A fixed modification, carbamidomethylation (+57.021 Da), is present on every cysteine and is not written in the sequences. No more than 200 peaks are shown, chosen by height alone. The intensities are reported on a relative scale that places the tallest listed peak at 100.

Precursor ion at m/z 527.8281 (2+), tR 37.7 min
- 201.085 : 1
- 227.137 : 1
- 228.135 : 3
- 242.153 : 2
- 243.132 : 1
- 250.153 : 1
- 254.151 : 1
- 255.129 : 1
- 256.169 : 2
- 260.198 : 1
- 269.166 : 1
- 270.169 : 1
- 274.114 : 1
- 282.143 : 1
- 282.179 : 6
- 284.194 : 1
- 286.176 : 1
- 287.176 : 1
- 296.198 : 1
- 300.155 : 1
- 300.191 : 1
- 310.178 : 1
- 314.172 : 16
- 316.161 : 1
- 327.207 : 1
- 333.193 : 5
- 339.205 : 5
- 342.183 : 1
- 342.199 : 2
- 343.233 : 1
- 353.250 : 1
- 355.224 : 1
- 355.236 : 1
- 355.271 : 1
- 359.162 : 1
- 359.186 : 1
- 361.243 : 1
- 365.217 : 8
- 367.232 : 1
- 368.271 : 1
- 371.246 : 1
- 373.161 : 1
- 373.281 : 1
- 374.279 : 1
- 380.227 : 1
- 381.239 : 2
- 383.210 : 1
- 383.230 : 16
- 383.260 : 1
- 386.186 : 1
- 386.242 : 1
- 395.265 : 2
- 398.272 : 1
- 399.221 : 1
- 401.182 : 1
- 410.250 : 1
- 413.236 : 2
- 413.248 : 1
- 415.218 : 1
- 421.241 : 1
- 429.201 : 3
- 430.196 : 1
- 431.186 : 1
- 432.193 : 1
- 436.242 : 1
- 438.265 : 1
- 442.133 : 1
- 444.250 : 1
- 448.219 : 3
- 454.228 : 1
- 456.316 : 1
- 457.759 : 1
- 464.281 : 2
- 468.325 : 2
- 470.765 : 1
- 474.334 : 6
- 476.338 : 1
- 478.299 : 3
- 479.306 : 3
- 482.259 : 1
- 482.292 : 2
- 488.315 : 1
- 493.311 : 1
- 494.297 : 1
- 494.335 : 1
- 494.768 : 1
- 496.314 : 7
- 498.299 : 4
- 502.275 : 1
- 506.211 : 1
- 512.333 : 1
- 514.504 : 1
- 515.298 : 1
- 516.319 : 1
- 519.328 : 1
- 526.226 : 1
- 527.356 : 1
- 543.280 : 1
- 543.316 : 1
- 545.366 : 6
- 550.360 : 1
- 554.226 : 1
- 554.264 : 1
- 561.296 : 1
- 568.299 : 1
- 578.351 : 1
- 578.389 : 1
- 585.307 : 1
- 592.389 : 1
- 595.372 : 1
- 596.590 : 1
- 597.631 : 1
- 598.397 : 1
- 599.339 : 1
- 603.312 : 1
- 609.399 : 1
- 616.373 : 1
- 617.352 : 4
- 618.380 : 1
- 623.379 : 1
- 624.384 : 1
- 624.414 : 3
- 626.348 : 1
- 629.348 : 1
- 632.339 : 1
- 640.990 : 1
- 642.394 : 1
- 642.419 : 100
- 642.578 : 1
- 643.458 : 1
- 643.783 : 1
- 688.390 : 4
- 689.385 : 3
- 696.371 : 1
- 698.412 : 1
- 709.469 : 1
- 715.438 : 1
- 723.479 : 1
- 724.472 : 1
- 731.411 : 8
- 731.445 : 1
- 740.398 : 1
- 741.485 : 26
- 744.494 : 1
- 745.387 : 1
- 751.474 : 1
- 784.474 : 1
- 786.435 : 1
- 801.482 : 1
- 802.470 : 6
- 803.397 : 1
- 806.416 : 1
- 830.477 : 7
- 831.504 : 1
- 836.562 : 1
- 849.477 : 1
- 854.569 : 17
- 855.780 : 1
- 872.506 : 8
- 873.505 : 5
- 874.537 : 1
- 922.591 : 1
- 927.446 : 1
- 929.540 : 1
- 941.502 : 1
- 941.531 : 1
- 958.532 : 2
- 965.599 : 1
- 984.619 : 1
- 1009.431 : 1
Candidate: AEIVPALTIK, 99%
Modifications: none
Formula: C49H87N11O14
Monoisotopic mass: 1053.6434 Da
Mass error: -1.7 ppm
Matched intensity: 52%
Measured neutral mass: 1053.642 Da
Order taken from the database: A1-E2, I9-K10
Matched peaks: 201.085 -> b2, 243.132 -> int. EI, 260.198 -> y2, 282.179 -> int. PAL, 286.176 -> a3, 314.172 -> b3, 342.199 -> int. EIV, 343.233 -> y3-H2O, 361.243 -> y3, 371.246 -> y7++, 383.230 -> int. PALT, 413.236 -> b4, 456.316 -> y4-H2O, 474.334 -> y4, 496.314 -> int. PALTI, 545.366 -> y5, 624.414 -> y6-H2O, 642.419 -> y6, 723.479 -> y7-H2O, 741.485 -> y7, 836.562 -> y8-H2O, 854.569 -> y8, 965.599 -> y9-H2O

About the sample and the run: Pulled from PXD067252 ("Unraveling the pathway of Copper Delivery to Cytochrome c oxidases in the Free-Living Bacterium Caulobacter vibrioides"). Species: Caulobacter vibrioides NA1000. Conditions of this sample: strain: NA1000; material: whole cells. For digestion, trypsin was used. Source instrument: timsTOF Pro.